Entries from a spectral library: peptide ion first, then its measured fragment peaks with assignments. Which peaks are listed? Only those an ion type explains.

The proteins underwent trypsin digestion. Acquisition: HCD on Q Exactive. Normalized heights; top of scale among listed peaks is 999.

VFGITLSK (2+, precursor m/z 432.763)
72.081 999 V immonium
74.060 15 T immonium
84.081 39 K-NH3 immonium
86.096 277 L/I immonium
120.081 963 F immonium
129.102 62 y1-H2O
130.086 37 y1-NH3
143.118 51 GI-CO internal
147.113 70 y1
171.113 61 GI internal
187.145 24 IT-CO internal
197.130 13 IT-H2O internal
201.123 15 LS internal
205.097 21 FG internal
215.139 23 IT internal
216.135 28 y2-H2O
219.149 397 a2
234.145 177 y2
247.145 52 b2
254.150 115 GIT-H2O internal
272.160 116 GIT internal
302.172 21 TLS internal
304.165 21 b3
318.183 14 FGI internal
347.229 69 y3
419.227 26 FGIT internal
430.264 13 y4-H2O
448.276 71 y4
561.359 14 y5
618.384 85 y6
Match confidence: 99%

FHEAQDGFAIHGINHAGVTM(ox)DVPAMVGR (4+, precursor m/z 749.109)
232.139 76 y2
257.138 143 a2
263.069 38 M(ox)D internal
285.133 613 b2
300.137 79 PAM internal
315.672 116 y6++
331.206 39 y3
364.115 80 TM(ox)D internal
414.176 213 b3
422.213 49 HGIN internal
444.237 63 y4-H2O
462.246 106 y4
485.212 37 b4
533.286 112 y5
613.308 57 y6-NH3
630.336 999 y6
728.298 62 b6
729.403 204 y7
769.357 97 b14++
785.319 73 b7
844.428 118 y8
927.472 56 y9-CH4SO
932.391 59 b8
991.461 46 y9
1003.424 99 b9
1092.510 41 y10
1116.506 54 b10
1184.600 59 y12-CH4SO
Match confidence: 99%